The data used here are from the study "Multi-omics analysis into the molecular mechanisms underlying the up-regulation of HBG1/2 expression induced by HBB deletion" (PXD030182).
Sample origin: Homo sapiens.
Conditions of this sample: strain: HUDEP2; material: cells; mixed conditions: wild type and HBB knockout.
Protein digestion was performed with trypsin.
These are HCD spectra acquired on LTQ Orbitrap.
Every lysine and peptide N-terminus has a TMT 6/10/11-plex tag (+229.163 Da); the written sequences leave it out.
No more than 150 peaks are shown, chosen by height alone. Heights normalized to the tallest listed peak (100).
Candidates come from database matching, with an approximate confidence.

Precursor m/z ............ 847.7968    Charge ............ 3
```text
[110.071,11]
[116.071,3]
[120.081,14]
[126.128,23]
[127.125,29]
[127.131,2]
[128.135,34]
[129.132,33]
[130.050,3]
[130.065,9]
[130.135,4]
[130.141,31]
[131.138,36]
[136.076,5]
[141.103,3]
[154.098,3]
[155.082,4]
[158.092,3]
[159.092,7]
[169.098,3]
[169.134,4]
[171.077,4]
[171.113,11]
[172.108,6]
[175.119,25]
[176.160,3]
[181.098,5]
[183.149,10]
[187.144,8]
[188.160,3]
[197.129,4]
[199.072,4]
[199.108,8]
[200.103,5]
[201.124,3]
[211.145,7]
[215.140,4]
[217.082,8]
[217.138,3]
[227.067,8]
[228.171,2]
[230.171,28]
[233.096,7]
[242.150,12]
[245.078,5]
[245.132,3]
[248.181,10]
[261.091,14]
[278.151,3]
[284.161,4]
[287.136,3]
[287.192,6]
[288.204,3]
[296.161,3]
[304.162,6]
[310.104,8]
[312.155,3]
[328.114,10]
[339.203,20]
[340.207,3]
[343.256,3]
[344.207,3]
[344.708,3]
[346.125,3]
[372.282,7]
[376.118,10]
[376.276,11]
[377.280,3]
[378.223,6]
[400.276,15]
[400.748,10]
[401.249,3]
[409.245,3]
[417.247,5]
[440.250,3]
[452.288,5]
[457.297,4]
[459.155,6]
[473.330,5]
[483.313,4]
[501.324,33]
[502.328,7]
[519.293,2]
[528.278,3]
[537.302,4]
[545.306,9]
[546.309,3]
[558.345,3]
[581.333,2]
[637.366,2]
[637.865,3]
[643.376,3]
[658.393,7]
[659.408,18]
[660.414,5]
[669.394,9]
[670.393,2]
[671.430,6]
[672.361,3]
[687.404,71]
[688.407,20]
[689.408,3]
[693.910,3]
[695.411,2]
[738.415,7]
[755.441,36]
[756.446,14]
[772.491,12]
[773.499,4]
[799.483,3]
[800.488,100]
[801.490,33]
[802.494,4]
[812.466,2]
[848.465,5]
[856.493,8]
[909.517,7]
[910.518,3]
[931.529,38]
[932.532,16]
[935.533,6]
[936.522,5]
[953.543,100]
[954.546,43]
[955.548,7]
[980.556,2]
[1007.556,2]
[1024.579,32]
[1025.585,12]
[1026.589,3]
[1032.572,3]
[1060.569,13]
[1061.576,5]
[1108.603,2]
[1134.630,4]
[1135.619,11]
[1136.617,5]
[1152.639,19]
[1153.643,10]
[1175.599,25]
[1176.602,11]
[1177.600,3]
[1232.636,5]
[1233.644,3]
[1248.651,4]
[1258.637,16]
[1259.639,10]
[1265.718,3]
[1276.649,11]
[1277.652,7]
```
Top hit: GLTWLMEDTLQAPTPLQIER (high)
Modifications: only the fixed ones; Theoretical neutral mass: 2540.3512 Da; Matched intensity: 87%; Protein's organism: Homo sapiens; Observed mass: 2540.369 Da; Residues the ladder does not order: none
Identified fragments: 126.128 is reporter, 127.125 is reporter, 127.131 is reporter, 128.135 is reporter, 129.132 is reporter, 130.135 is reporter, 130.141 is reporter, 131.138 is reporter, 141.103 is int AP-CO, 158.092 is y1-NH3, 159.092 is immonium W, 169.098 is int AP, 171.113 is int PT-CO, 172.108 is int QA-CO, 175.119 is y1, 181.098 is int PT-H2O, 183.149 is int PL-CO, 187.144 is int LT-CO, 197.129 is int LT-H2O, 199.072 is int DT-H2O, 199.108 is int PT, 200.103 is int QA, 211.145 is int PL, 215.140 is int LT, 217.082 is int DT, 217.138 is int LM-CO, 227.067 is int ED-H2O, 230.171 is whole tag, 233.096 is int ME-CO, 242.150 is int LQ, 245.078 is int ED, 245.132 is int LM, 261.091 is int ME, 278.151 is int PTP-H2O, 287.136 is y2-NH3, 287.192 is b1, 296.161 is int PTP, 304.162 is y2, 328.114 is int EDT-H2O, 339.203 is int PLQ, 340.207 is int PLQ M+1, 346.125 is int EDT, 372.282 is a2, 376.118 is int MED, 378.223 is y6^2, 400.276 is b2, 409.245 is int PTPL, 417.247 is y3, 440.250 is int TPLQ, 452.288 is int PLQI, 473.330 is a3, 483.313 is b3-H2O, 501.324 is b3, 502.328 is b3 M+1, 528.278 is y4-NH3, 537.302 is int PTPLQ, 545.306 is y4, 546.309 is y4 M+1, 581.333 is int PLQIE, 658.393 is y5, 659.408 is a4, 660.414 is a4 M+1, 669.394 is b4-H2O, 670.393 is b4-H2O M+1, 687.404 is b4, 688.407 is b4 M+1, 689.408 is b4 M+2, 738.415 is y6-NH3, 755.441 is y6, 756.446 is y6 M+1, 772.491 is a5, 773.499 is a5 M+1, 800.488 is b5, 801.490 is b5 M+1, 802.494 is b5 M+2, 856.493 is y7, 931.529 is b6, 932.532 is b6 M+1, 935.533 is y8-H2O, 936.522 is y8-NH3, 953.543 is y8, 954.546 is y8 M+1, 955.548 is y8 M+2, 1007.556 is y9-NH3, 1024.579 is y9, 1025.585 is y9 M+1, 1026.589 is y9 M+2, 1032.572 is a7, 1060.569 is b7, 1061.576 is b7 M+1, 1134.630 is y10-H2O, 1135.619 is y10-NH3, 1136.617 is y10-NH3 M+1, 1152.639 is y10, 1153.643 is y10 M+1, 1175.599 is b8, 1176.602 is b8 M+1, 1177.600 is b8 M+2, 1248.651 is a9, 1258.637 is b9-H2O, 1259.639 is b9-H2O M+1, 1265.718 is y11, 1276.649 is b9, 1277.652 is b9 M+1